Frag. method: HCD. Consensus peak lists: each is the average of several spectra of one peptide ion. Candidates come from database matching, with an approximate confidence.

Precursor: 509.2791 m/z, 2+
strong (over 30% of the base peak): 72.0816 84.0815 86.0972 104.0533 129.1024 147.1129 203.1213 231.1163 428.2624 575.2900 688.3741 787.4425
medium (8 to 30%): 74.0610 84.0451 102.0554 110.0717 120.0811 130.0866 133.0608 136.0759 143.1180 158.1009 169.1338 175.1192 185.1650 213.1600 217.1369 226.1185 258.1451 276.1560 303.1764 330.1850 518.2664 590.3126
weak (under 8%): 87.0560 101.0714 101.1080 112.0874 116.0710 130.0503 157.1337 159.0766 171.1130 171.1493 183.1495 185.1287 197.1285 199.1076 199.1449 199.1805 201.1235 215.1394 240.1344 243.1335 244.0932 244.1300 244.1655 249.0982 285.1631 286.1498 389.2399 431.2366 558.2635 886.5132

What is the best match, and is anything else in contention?
MVVLGSGAQR - 99%

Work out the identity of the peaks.
175.1192 y1, 303.1764 y2, 431.2366 y4, 518.2664 y5, 575.2900 y6, 688.3741 y7, 787.4425 y8, 886.5132 y9, 231.1163 b2, 330.1850 b3, 285.1631 y2-H2O, 286.1498 y2-NH3, 558.2635 y6-NH3, 203.1213 a2, 143.1180 int LG-CO, 171.1130 int LG, 171.1493 int VV-CO, 185.1650 int VL-CO, 199.1449 int VV, 213.1600 int VL, 240.1344 int LGS-H2O, 258.1451 int LGS, 72.0816 imm(V), 84.0451 imm(Q-NH3), 86.0972 imm(L/I), 101.0714 imm(Q), 104.0533 imm(M), 112.0874 imm(R-NH3)

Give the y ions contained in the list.
y1, y2, y4, y5, y6, y7, y8 and y9.

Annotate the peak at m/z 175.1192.
m/z 175.1192, ion y1, the last residue (R), charge 1+.

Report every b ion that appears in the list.
b2 and b3.